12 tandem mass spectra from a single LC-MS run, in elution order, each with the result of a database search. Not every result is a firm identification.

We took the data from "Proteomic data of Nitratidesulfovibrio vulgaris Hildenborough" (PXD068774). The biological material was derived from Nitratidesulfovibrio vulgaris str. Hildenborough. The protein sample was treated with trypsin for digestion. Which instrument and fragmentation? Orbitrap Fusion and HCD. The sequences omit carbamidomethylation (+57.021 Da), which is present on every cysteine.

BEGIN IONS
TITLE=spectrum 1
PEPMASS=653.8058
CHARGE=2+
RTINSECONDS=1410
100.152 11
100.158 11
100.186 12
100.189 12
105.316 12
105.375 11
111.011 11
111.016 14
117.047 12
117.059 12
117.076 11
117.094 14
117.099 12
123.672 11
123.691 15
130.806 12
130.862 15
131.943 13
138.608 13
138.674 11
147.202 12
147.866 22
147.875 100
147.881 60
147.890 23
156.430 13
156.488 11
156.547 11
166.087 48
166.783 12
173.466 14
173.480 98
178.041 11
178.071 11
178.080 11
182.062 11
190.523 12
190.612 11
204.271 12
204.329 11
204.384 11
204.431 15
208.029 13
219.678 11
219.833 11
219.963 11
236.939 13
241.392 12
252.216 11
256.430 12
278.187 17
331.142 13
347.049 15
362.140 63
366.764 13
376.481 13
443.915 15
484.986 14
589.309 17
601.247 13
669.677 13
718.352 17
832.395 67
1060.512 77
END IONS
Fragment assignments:
y6	589.309
y7	718.352
y8	832.395
y10	1060.512
b3	362.140
Call: VM[+15.9949]DINEATAGNR [0.90]
Theoretical neutral mass: 1305.5983 Da
Precursor error: -1.0 ppm
Intensity explained: 19%
Backbone bonds with an ion: 5 of 11
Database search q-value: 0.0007
Neutral mass: 1305.597 Da
Order not shown by the fragments: V1-M2, A7-R12

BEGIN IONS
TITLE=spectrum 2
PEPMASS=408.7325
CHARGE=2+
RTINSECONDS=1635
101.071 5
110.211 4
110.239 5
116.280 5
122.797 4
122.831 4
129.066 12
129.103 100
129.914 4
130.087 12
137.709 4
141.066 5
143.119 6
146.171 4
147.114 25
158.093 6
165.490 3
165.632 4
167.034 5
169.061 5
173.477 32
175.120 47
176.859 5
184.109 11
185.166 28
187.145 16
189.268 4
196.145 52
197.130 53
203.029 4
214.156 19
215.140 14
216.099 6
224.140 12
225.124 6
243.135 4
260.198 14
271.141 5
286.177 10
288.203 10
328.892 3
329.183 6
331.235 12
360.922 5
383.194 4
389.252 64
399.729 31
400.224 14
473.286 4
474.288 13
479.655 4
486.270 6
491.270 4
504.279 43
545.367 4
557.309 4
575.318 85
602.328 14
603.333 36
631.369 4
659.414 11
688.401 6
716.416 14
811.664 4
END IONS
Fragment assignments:
y1	175.120
y2	288.203
y3	389.252
y4	504.279
y5	575.318
y6	688.401
y1-NH3	158.093
y4-H2O	486.270
y5-H2O	557.309
b2-H2O	224.140
b2-NH3	225.124
a1	101.071
a2	214.156
precursor-H2O 2+	399.729
precursor-NH3 2+	400.224
Call: QLADTLR [0.99]
Theoretical neutral mass: 815.4501 Da
Precursor error: +0.4 ppm
Intensity explained: 37%
Backbone bonds with an ion: 6 of 6
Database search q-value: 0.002
Neutral mass: 815.450 Da
Order not shown by the fragments: none

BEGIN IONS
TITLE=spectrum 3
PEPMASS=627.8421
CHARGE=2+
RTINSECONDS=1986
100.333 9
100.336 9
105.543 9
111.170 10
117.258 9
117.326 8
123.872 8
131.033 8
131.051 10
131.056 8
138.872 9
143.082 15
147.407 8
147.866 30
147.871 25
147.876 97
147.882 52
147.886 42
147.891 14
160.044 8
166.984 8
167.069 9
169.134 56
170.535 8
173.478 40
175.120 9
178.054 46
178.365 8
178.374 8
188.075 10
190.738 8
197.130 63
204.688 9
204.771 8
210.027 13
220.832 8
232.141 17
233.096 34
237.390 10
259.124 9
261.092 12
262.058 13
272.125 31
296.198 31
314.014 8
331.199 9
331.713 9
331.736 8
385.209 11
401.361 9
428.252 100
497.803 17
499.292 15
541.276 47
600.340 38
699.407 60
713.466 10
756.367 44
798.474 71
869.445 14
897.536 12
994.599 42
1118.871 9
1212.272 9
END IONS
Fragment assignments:
y3	331.199
y4	428.252
y5	499.292
y6	600.340
y7	699.407
y8	798.474
y9	897.536
y10	994.599
y10 2+	497.803
b2	261.092
a2	233.096
PVV internal	296.198
Call: MEPVVVTAPPSK [0.99]
Theoretical neutral mass: 1253.6690 Da
Precursor error: +0.5 ppm
Intensity explained: 32%
Backbone bonds with an ion: 8 of 11
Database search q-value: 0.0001
Neutral mass: 1253.670 Da
Order not shown by the fragments: M1-E2, P10-K12
Probable co-eluting peptide: AAELLQSPPDGR (2+), giving b2 143.082, y1 175.120, y2 232.141, b3 272.125, b4 385.209, y5 541.276, y7 756.367

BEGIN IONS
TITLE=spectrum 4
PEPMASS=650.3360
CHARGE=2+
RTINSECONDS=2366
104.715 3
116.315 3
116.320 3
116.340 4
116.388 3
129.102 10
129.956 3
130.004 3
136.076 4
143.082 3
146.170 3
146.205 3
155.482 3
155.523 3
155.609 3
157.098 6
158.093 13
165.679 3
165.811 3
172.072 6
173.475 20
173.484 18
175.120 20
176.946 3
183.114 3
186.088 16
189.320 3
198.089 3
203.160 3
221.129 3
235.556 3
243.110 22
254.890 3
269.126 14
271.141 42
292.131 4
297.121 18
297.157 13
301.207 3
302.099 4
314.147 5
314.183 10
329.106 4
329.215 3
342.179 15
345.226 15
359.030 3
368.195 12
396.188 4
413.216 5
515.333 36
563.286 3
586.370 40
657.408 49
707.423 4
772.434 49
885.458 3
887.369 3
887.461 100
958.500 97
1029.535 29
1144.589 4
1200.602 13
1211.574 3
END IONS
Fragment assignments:
y1	175.120
y3	345.226
y5	515.333
y6	586.370
y7	657.408
y8	772.434
y9	887.461
y10	958.500
y11	1029.535
y13	1200.602
b2	157.098
b3	271.141
b4	342.179
b5	413.216
y1-NH3	158.093
y12-H2O 2+	563.286
b5-NH3	396.188
a2	129.102
a4	314.183
AA internal	143.082
GN internal	172.072
NA internal	186.088
GNA internal	243.110
ADD internal	302.099
GNAA internal	314.147
Call: VGNAADDAAGLAVR [0.99]
Theoretical neutral mass: 1298.6579 Da
Precursor error: -0.3 ppm
Intensity explained: 75%
Backbone bonds with an ion: 11 of 13
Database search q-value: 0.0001
Neutral mass: 1298.657 Da
Order not shown by the fragments: G10-L11, A12-V13

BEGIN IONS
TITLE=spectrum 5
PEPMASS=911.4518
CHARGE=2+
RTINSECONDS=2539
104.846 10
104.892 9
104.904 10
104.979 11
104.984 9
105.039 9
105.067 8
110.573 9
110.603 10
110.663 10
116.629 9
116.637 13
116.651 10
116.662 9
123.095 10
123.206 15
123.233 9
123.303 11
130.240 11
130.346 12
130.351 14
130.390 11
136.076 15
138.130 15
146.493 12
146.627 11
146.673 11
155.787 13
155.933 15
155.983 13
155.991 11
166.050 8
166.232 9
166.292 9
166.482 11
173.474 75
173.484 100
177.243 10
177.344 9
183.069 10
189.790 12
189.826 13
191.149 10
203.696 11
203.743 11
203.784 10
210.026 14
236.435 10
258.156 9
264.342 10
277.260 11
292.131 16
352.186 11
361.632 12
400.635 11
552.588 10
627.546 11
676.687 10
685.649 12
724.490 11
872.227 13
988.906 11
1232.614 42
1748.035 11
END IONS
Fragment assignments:
y12	1232.614
b2	292.131
imm Y	136.076
Call: YQAQVGTNTDVLDAQAK [0.60]; other [0.40]
Neutral mass: 1820.889 Da

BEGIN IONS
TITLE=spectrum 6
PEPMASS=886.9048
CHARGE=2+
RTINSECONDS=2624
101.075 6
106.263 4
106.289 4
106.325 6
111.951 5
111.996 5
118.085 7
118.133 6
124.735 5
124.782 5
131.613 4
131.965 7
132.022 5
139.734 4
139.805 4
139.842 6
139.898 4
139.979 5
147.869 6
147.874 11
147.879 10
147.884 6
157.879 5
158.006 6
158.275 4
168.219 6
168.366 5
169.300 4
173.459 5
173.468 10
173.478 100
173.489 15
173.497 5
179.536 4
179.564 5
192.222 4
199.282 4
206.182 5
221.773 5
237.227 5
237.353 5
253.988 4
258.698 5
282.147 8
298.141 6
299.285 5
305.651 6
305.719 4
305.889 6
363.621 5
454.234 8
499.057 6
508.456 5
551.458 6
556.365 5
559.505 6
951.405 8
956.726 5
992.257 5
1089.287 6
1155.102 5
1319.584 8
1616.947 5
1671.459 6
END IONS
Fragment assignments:
y9	951.405
y13	1319.584
b3	282.147
b5	454.234
Call: [-17.0265]-QVAATPEAAPVSDM[+15.9949]GDSK [0.60]; other [0.40]
Neutral mass: 1771.795 Da

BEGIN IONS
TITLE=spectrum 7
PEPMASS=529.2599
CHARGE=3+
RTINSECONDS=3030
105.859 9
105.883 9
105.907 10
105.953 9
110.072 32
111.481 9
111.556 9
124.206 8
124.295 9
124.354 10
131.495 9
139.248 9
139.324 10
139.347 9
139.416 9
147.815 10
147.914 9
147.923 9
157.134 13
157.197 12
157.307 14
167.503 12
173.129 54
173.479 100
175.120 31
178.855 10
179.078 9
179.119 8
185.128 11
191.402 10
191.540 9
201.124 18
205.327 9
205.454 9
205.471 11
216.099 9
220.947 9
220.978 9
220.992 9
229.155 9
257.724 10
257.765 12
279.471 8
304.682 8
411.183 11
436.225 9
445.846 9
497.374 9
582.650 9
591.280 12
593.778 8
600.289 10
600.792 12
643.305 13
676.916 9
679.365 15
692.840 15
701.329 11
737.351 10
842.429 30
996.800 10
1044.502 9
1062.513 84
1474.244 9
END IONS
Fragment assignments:
y1	175.120
y10	1062.513
y11 2+	600.289
y13 2+	701.329
b2	185.128
y3-H2O 2+	179.119
y10-H2O	1044.502
y11-H2O 2+	591.280
a2	157.134
AAMH internal	411.183
imm H	110.072
y11 2+ 13C	600.792
Call: LAAMHPDSSEATVTR [0.90]
Theoretical neutral mass: 1584.7566 Da
Precursor error: +0.8 ppm
Intensity explained: 27%
Backbone bonds with an ion: 4 of 14
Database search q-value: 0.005
Neutral mass: 1584.758 Da
Order not shown by the fragments: L1-A2, A3-M4, P6-T14

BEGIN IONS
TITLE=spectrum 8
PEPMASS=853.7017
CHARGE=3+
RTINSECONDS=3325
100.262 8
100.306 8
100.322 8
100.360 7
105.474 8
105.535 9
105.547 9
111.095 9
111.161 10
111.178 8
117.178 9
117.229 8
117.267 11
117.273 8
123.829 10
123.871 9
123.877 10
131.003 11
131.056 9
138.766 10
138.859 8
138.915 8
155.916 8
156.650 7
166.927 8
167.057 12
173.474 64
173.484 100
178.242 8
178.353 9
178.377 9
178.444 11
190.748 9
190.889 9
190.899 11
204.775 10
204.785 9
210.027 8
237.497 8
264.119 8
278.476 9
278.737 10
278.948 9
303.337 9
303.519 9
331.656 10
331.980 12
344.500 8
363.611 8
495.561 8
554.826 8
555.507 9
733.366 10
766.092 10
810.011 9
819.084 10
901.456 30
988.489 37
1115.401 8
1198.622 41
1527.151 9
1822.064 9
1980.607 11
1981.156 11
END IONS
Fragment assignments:
y6	733.366
y8	901.456
y9	988.489
y11	1198.622
Call: CYQCATCSVACPISPASNPYPR [0.60]; other [0.40]
Neutral mass: 2558.083 Da

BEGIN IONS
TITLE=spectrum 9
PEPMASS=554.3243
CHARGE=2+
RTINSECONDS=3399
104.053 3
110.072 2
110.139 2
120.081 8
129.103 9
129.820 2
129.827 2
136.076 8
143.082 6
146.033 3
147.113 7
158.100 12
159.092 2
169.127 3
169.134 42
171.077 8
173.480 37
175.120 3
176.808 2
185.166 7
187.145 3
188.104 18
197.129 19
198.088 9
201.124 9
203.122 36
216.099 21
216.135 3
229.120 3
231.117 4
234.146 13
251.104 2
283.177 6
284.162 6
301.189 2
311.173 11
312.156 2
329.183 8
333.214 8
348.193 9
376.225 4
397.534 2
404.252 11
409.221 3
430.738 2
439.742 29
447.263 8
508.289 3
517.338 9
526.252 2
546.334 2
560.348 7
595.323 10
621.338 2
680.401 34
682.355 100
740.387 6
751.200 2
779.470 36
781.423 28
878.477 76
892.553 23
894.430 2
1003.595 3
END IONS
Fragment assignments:
y1	147.113
y2	234.146
y3	333.214
y4	404.252
y5	517.338
y6	680.401
y7	779.470
y8	892.553
b2	216.099
b3	329.183
y1-H2O	129.103
y2-H2O	216.135
b2-H2O	198.088
b3-H2O	311.173
b3-NH3	312.156
a2	188.104
a3	301.189
YLA internal	348.193
LVY internal	376.225
VYLA internal	447.263
imm Y	136.076
Call: NTLVYLAVSK [0.99]
Theoretical neutral mass: 1106.6336 Da
Precursor error: +0.4 ppm
Intensity explained: 33%
Backbone bonds with an ion: 8 of 9
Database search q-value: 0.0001
Neutral mass: 1106.634 Da
Order not shown by the fragments: N1-T2

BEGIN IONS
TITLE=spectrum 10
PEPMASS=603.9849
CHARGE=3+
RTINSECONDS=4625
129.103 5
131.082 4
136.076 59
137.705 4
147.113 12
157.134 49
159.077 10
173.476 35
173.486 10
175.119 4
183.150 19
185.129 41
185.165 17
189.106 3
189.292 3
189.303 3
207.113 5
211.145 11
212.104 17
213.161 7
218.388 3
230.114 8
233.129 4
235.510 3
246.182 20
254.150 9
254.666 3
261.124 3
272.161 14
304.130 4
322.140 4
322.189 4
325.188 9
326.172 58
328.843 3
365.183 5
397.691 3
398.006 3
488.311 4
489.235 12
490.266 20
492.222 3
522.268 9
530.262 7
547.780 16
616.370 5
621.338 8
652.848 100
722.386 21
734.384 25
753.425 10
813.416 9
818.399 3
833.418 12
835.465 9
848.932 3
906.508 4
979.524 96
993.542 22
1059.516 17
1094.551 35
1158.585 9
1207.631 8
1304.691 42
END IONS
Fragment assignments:
y1	147.113
y2	246.182
y4	488.311
y5	616.370
y6	753.425
y8	979.524
y8 2+	490.266
y9	1094.551
y9 2+	547.780
y10	1207.631
y11	1304.691
y11 2+	652.848
y12 2+	734.384
y14 2+	813.416
y15 2+	848.932
b2	185.129
b3	272.161
y1-H2O	129.103
b3-H2O	254.150
b4-H2O	325.188
a2	157.134
AS-CO internal	131.082
AS internal	159.077
PL-CO internal	183.150
PL internal	211.145
ASA-H2O internal	212.104
ASA internal	230.114
YP-CO internal	233.129
YP internal	261.124
SAY-H2O internal	304.130
SAY internal	322.140
PLD internal	326.172
YPLD internal	489.235
PEHQ internal	492.222
imm Y	136.076
Call: IASAYPLDPEHQLEVK [0.99]
Theoretical neutral mass: 1808.9309 Da
Precursor error: +1.1 ppm
Intensity explained: 76%
Backbone bonds with an ion: 13 of 15
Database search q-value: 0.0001
Neutral mass: 1808.933 Da
Order not shown by the fragments: P9-E10, L13-E14

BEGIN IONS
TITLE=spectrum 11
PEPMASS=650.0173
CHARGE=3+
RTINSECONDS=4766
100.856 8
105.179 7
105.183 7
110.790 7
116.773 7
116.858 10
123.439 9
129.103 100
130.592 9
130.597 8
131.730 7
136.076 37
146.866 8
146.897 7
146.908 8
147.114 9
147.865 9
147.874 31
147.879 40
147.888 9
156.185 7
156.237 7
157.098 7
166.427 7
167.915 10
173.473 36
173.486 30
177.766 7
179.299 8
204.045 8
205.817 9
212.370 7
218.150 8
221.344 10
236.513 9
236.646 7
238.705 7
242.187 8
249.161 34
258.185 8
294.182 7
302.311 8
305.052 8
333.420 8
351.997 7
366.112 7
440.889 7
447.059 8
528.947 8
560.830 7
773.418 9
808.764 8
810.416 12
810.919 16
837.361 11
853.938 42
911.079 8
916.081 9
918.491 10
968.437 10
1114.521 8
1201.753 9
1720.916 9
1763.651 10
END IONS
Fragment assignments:
y1	147.114
y2	218.150
y7	773.418
y14 2+	810.416
y15 2+	853.938
b2	242.187
b8	918.491
y1-H2O	129.103
imm Y	136.076
y14 2+ 13C	810.919
Call: IKSPSEIYKEGQEIQAK [0.90]
Theoretical neutral mass: 1947.0313 Da
Precursor error: -0.6 ppm
Intensity explained: 31%
Backbone bonds with an ion: 6 of 16
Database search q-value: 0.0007
Neutral mass: 1947.030 Da
Order not shown by the fragments: I1-K2, P4-Y8, K9-E10, G11-Q15

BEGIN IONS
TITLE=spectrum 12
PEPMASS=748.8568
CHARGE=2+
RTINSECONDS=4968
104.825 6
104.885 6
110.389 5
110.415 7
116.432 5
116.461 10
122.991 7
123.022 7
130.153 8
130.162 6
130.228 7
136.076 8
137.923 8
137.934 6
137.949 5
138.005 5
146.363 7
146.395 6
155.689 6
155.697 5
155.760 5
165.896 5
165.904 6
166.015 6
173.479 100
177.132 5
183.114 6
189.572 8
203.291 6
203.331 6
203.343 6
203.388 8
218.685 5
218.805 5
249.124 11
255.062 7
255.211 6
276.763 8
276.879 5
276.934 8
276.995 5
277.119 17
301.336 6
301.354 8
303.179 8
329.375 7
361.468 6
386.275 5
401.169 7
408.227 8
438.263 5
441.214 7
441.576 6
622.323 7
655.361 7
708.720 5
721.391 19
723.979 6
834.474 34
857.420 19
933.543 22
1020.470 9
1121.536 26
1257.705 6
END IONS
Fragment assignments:
y5	655.361
y7	857.420
y9	1121.536
b2	277.119
a2	249.124
imm Y	136.076
Call: EFVTYSDFIYGR [0.90]
Theoretical neutral mass: 1495.6983 Da
Precursor error: +0.5 ppm
Intensity explained: 14%
Backbone bonds with an ion: 4 of 11
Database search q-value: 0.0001
Neutral mass: 1495.699 Da
Order not shown by the fragments: E1-F2, T4-Y5, S6-D7, F8-R12
Probable co-eluting peptide: LGDDYVLVDVNFK (2+), giving b4 401.169, y3 408.227, y5 622.323, y6 721.391, y7 834.474, y8 933.543